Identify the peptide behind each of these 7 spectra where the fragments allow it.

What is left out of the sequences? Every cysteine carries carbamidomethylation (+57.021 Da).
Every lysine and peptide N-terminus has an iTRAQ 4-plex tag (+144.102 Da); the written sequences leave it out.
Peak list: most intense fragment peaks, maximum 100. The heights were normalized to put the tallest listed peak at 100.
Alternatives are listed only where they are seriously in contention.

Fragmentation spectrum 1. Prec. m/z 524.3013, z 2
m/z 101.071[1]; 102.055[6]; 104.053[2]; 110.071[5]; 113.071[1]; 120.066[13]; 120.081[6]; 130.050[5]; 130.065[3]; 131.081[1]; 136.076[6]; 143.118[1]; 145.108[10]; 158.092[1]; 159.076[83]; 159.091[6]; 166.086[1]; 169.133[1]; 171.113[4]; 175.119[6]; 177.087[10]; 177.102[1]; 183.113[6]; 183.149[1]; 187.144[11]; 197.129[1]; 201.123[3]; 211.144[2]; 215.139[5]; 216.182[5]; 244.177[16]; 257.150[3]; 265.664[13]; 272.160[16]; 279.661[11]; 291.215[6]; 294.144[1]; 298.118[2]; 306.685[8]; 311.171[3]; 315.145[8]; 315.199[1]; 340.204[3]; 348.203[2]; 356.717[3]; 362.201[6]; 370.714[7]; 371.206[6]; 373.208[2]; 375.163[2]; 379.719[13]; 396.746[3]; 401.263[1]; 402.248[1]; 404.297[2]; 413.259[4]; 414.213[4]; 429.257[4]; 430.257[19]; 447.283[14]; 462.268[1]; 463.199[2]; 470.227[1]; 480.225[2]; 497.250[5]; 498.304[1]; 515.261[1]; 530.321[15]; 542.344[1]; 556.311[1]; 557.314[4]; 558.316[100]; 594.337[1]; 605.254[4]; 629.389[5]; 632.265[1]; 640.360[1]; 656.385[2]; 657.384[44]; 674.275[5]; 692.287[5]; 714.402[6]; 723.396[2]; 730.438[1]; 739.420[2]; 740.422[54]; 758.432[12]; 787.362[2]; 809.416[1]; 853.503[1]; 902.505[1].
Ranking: {"VWQVTIGT": "99%"}
Formula: C46[13C]3H78N11[15N]O13; Protein's organism: Mus musculus; Observed mass: 1046.588 Da
Peaks accounted for: imm(Q) at 101.071 | y(1)-H2O at 102.055 | y(1) at 120.066 | internal IG-CO at 143.118 | cleaved tag at 145.108 | y(2)-H2O at 159.076 | imm(W) at 159.091 | internal IG at 171.113 | y(2) at 177.087 | internal VT-H2O at 183.113 | internal TI-CO at 187.144 | internal TI-H2O at 197.129 | internal VT at 201.123 | internal TI at 215.139 | a(1) at 216.182 | b(1) at 244.177 | y(3)-H2O at 272.160 | internal WQ at 315.145 | y(4)-H2O at 373.208 | internal WQV at 414.213 | b(2) at 430.257 | internal WQVT at 515.261 | a(3) at 530.321 | b(3) at 558.316 | a(4) at 629.389 | b(4)-NH3 at 640.360 | b(4) at 657.384 | a(5) at 730.438 | b(5)-H2O at 740.422 | b(5) at 758.432 | b(6)-H2O at 853.503

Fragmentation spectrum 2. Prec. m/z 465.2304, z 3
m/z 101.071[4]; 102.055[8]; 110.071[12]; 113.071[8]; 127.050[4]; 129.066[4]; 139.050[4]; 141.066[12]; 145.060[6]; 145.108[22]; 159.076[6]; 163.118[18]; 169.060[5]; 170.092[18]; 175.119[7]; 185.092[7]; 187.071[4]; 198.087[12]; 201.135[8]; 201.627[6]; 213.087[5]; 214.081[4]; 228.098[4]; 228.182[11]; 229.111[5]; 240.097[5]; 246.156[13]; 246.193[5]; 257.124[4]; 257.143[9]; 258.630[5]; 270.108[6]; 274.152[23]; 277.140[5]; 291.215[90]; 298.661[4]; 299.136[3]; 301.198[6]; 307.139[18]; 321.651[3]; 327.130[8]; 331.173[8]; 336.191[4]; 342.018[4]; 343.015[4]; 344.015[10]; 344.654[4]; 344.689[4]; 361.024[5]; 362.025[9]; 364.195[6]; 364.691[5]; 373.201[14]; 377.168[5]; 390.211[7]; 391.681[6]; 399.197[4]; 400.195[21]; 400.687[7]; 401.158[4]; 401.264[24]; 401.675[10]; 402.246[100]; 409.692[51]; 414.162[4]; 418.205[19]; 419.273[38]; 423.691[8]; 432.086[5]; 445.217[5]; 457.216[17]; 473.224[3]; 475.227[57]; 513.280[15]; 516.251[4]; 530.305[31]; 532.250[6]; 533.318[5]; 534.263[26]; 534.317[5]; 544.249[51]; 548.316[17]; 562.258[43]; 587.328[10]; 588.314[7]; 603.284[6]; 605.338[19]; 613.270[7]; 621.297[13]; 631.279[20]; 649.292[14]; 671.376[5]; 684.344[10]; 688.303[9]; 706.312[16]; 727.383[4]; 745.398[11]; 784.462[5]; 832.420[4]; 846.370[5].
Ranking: unidentified
Observed mass: 1392.669 Da

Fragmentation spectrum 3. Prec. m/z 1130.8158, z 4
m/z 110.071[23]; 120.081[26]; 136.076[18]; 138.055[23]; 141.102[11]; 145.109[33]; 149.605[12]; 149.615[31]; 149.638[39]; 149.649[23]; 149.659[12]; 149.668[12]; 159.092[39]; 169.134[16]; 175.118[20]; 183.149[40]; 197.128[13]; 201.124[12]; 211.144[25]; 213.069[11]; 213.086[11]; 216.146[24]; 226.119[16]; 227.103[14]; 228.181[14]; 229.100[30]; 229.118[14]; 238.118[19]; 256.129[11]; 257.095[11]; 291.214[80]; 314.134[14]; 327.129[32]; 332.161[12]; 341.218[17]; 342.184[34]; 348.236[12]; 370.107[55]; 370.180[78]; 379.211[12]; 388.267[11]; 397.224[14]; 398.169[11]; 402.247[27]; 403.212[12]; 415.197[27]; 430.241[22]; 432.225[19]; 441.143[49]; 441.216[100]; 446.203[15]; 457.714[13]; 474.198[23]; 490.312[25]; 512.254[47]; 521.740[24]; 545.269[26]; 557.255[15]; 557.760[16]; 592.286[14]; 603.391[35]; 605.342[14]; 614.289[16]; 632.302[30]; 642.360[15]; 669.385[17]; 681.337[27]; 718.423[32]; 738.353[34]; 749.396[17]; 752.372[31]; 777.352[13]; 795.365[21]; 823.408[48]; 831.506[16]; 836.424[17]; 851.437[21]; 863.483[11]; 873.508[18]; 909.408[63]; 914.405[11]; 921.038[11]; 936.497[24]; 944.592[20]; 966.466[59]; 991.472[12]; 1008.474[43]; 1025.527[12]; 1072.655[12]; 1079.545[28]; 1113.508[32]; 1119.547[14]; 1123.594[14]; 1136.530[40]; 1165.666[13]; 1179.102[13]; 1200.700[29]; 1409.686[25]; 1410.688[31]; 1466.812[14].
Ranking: {"AYSGSQIDILIDQGKDDEFLSN[Deamidated]GQLLPDNFIAACTEK via the M+1 peak": "65%", "AYSGSQIDILIDQ[Deamidated]GKDDEFLSNGQLLPDNFIAACTEK via the M+1 peak": "20%"}
Observed mass: 4519.234 Da (M+1 peak)
Peaks accounted for for the first candidate: imm(F) at 120.081 | imm(Y) at 136.076 | cleaved tag at 145.109 | b(1) at 216.146 | y(1) at 291.214 | internal PDN at 327.129 | y(4)-H2O 2+ at 332.161 | b(2) at 379.211 | y(2)-H2O at 402.247 | internal PDNF at 474.198 | b(5)-H2O at 592.286 | internal KDDE at 632.302 | y(4) at 681.337 | b(6) at 738.353 | y(5) at 752.372 | y(6) at 823.408 | b(7) at 851.437 | y(7) at 936.497 | b(8) at 966.466 | b(9) at 1079.545 | y(11) at 1409.686 | y(11) isotope at 1410.688

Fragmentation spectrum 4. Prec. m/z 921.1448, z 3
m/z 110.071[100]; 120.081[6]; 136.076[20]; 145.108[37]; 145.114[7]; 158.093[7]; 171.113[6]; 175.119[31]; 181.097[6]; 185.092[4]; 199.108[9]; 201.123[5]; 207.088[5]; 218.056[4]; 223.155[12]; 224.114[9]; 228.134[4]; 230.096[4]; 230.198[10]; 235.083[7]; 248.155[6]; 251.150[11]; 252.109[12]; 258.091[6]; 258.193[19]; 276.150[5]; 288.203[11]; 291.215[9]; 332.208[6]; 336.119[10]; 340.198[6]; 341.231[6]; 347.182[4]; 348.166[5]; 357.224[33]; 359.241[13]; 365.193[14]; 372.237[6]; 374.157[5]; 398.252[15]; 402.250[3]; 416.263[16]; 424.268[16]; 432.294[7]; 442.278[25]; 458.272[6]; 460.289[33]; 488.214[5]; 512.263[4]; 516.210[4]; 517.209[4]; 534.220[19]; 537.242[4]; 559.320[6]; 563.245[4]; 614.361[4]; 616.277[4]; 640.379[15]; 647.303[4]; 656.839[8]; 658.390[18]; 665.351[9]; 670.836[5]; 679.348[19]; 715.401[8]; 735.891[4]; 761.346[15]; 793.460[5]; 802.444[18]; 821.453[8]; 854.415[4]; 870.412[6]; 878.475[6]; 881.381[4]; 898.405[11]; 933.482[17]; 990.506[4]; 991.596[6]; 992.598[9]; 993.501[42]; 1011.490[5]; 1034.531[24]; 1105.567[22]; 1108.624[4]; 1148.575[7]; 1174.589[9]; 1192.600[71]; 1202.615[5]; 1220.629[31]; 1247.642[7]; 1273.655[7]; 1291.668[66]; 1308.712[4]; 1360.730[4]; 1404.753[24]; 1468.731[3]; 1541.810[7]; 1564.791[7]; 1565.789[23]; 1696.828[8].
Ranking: {"LTTPTYGDLNHLVSATMSGVTTS[Dehydrated]LR": "85%"}
Formula: C117[13C]3H197N32[15N]O39S; Protein's organism: Mus musculus; Observed mass: 2760.413 Da
Peaks accounted for: imm(H) at 110.071 | imm(Y) at 136.076 | cleaved tag at 145.108 | y(1)-NH3 at 158.093 | internal TP-CO at 171.113 | y(1) at 175.119 | internal TP-H2O at 181.097 | internal TP at 199.108 | internal VT at 201.123 | internal HL-CO at 223.155 | internal NH-CO at 224.114 | internal LN at 228.134 | a(1) at 230.198 | internal HL at 251.150 | internal NH at 252.109 | b(1) at 258.193 | y(2) at 288.203 | internal YGD at 336.119 | y(3)-NH3 at 340.198 | b(2)-H2O at 341.231 | y(3) at 357.224 | b(2) at 359.241 | internal LNH at 365.193 | a(3) at 432.294 | b(3)-H2O at 442.278 | y(4) at 458.272 | b(3) at 460.289 | internal PTYGD at 534.220 | y(5) at 559.320 | b(5)-H2O at 640.379 | internal PTYGDL at 647.303 | b(5) at 658.390 | b(11)-NH3 2+ at 670.836 | b(11) 2+ at 679.348 | b(12) 2+ at 735.891 | a(6) at 793.460 | y(8) at 802.444 | b(6) at 821.453 | b(7) at 878.475 | y(9) at 933.482 | b(8) at 993.501 | y(10) at 1034.531 | y(11) at 1105.567 | y(12)-H2O at 1174.589 | y(12) at 1192.600 | b(10)-H2O at 1202.615 | b(10) at 1220.629 | y(13)-H2O at 1273.655 | y(13) at 1291.668 | y(14) at 1404.753 | y(15) at 1541.810

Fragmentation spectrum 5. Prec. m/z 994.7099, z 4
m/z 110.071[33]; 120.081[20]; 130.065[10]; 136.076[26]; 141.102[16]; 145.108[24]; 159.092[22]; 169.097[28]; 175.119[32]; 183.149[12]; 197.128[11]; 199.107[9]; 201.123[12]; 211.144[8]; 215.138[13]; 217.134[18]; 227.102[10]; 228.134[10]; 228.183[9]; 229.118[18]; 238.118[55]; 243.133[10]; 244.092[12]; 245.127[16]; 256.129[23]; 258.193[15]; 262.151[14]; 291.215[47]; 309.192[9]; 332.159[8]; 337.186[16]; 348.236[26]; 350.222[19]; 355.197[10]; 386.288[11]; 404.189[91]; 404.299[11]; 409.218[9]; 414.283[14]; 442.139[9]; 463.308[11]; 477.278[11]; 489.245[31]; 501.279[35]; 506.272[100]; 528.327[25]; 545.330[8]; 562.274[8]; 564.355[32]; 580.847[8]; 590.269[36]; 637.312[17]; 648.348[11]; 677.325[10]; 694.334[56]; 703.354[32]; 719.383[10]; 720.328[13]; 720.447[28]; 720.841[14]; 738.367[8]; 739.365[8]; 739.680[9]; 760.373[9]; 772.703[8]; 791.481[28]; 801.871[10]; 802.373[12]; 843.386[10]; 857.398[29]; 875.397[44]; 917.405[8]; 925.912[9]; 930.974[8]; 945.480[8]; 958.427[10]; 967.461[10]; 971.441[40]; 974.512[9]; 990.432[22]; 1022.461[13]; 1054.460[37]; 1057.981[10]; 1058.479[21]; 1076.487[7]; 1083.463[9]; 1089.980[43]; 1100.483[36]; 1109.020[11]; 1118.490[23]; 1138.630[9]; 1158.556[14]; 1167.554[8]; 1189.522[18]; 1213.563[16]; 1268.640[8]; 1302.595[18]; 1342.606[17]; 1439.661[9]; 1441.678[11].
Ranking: {"GSDWLGDQDAIHYM[Oxidation]TEQAPASVVELENYGMPFSR via the M+2 peak": "99%"}
Formula: C171[13C]3H257N44[15N]O58S2; Protein's organism: Mus musculus; Observed mass: 3974.810 Da (M+2 peak)
Peaks accounted for: imm(H) at 110.071 | imm(F) at 120.081 | imm(Y) at 136.076 | internal AP-CO at 141.102 | cleaved tag at 145.108 | imm(W) at 159.092 | internal AP at 169.097 | y(1) at 175.119 | internal VE-CO at 201.123 | internal EL-CO at 215.138 | internal VE at 229.118 | internal PAS-H2O at 238.118 | internal EL at 243.133 | internal DQ at 244.092 | y(2)-NH3 at 245.127 | internal PAS at 256.129 | y(2) at 262.151 | internal PFS at 332.159 | internal PASV at 355.197 | b(3) at 404.189 | y(3) at 409.218 | y(4)-NH3 at 489.245 | y(4) at 506.272 | a(4) at 562.274 | b(4) at 590.269 | y(5) at 637.312 | y(6) at 694.334 | b(5) at 703.354 | b(6) at 760.373 | b(13) 2+ at 801.871 | b(13) 2+ isotope at 802.373 | y(7) at 857.398 | b(7) at 875.397 | b(15)-NH3 2+ at 917.405 | b(15) 2+ at 925.912 | y(8) at 971.441 | b(16) 2+ at 990.432 | b(17) 2+ at 1054.460 | y(9)-NH3 at 1083.463 | b(18) 2+ at 1089.980 | y(9) at 1100.483 | b(9) at 1118.490 | b(10) at 1189.522 | y(10) at 1213.563 | y(11) at 1342.606 | b(12) at 1439.661 | y(12) at 1441.678

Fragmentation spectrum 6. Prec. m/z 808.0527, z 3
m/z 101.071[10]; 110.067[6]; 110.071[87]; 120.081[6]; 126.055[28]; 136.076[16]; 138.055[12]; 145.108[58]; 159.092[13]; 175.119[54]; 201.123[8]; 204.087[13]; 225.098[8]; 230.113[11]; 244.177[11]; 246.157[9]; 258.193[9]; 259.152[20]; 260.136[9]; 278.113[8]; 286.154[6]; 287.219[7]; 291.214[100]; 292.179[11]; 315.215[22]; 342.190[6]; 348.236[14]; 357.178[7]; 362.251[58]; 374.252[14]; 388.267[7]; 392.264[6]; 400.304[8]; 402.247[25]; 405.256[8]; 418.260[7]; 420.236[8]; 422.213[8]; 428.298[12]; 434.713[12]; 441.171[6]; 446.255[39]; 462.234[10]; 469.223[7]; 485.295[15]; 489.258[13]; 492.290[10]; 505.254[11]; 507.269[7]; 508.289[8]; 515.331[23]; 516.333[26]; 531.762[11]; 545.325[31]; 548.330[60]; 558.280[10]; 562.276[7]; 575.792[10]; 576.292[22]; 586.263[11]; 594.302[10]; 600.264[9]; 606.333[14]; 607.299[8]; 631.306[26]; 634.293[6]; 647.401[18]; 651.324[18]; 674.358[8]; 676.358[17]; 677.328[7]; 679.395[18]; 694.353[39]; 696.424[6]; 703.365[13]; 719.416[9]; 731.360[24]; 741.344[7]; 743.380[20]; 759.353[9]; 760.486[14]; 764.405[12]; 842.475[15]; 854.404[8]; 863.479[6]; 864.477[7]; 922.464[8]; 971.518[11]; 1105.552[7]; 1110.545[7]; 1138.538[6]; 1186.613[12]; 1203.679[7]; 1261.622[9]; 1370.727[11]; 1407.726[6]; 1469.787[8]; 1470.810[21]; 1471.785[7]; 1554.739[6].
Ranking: {"FQSSHHS[Formyl]TDITSLDQYVER": "40%", "FQSSHHSTDITS[Formyl]LDQYVER": "20%", "FQSSHHST[Formyl]DITSLDQYVER": "15%", "FQSSHHSTDIT[Formyl]SLDQYVER": "10%"}
Protein's organism: Mus musculus; Observed mass: 2421.136 Da
Peaks accounted for for the first candidate: imm(Q) at 101.071 | imm(H) at 110.071 | imm(F) at 120.081 | imm(Y) at 136.076 | cleaved tag at 145.108 | y(1) at 175.119 | y(2)-H2O at 286.154 | b(1) at 292.179 | b(5)-H2O 2+ at 357.178 | b(2) at 420.236 | b(6) 2+ at 434.713 | b(3)-H2O at 489.258 | y(8) 2+ at 505.254 | b(3) at 507.269 | b(4)-H2O at 576.292 | b(4) at 594.302 | b(9) 2+ at 600.264 | y(5)-NH3 at 677.328 | y(5) at 694.353 | a(5) at 703.365 | b(5) at 731.360 | y(7) at 922.464 | y(9) at 1110.545 | y(13) at 1554.739

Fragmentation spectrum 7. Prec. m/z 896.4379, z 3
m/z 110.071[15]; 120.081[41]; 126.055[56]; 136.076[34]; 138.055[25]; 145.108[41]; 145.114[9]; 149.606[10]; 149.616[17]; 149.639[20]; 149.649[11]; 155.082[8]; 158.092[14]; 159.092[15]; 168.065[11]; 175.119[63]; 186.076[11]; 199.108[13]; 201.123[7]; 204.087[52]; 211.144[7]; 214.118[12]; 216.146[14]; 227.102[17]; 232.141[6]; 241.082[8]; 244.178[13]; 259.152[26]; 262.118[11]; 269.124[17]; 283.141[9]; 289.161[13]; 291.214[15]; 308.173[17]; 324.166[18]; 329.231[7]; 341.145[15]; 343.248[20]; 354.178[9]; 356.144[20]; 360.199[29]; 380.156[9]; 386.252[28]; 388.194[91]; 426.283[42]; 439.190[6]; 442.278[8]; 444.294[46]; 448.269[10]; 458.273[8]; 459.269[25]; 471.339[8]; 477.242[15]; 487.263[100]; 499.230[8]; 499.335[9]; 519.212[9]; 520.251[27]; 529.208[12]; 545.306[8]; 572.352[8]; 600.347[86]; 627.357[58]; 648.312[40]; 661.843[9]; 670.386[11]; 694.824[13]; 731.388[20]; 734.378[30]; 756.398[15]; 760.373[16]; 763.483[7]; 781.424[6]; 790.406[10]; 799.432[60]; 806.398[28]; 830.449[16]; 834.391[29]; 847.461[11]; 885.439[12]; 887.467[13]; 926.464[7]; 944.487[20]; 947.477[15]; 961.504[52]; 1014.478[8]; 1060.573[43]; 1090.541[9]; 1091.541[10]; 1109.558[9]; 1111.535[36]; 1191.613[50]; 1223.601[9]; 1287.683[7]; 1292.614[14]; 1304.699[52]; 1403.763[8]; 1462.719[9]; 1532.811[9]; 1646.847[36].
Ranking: {"YPDQWIVPGGGMEPEEEPGGAAVR via the M+2 peak": "90%"}
Formula: C116[13C]3H177N30[15N]O38S; Protein's organism: Mus musculus; Observed mass: 2686.292 Da (M+2 peak)
Peaks accounted for: imm(Y) at 136.076 | cleaved tag at 145.108 | y(1)-NH3 at 158.092 | imm(W) at 159.092 | y(1) at 175.119 | b(1) at 308.173 | y(10)-NH3 2+ at 499.230 | b(3) at 520.251 | y(7) at 627.357 | b(4) at 648.312 | y(8) at 756.398 | a(5) at 806.398 | b(5) at 834.391 | y(9) at 885.439 | b(6) at 947.477 | y(10) at 1014.478 | y(11) at 1111.535

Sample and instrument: Derived from Mus musculus. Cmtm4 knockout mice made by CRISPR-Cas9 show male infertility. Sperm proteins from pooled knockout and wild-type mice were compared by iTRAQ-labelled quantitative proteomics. Sample conditions: material: sperm; itraq mix: Cmtm4 knockout and wild type. Digestion was done with trypsin. Spectra were acquired on Q Exactive.